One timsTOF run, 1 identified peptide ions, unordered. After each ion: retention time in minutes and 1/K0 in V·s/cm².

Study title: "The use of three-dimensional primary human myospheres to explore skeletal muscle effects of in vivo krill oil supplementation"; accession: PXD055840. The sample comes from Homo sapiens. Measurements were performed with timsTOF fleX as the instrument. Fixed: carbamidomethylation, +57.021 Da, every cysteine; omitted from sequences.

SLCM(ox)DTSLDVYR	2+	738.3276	23.2	0.969